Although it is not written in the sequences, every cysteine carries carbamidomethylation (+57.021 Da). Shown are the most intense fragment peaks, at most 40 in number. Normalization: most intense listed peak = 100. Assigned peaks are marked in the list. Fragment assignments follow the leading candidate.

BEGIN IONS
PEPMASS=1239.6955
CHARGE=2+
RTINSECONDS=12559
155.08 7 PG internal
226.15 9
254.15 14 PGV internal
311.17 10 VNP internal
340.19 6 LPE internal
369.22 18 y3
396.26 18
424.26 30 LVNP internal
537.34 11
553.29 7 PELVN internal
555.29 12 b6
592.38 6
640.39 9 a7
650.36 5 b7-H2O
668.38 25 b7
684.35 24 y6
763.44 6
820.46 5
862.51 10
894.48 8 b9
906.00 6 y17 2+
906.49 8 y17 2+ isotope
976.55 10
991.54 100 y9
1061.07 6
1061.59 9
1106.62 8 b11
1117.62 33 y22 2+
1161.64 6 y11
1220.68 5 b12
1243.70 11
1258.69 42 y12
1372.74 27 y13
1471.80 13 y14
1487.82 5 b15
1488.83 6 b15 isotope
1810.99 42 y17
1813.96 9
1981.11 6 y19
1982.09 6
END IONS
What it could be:
  IMPGVGLPELVNPGLPPLPSMPPR [0.99]
Modifications: none; Elemental formula: C114H188N28O29S2; Mass error: +9.1 ppm; Intensity explained: 81%; From protein: Golgi reassembly-stacking protein 2 (GORASP2, Q9H8Y8); Observed mass: 2477.376 Da

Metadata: Species of origin: Homo sapiens. Sample conditions: material: breast tumour tissue (FFPE) spiked with super-SILAC mix. Ion dissociation was performed by HCD.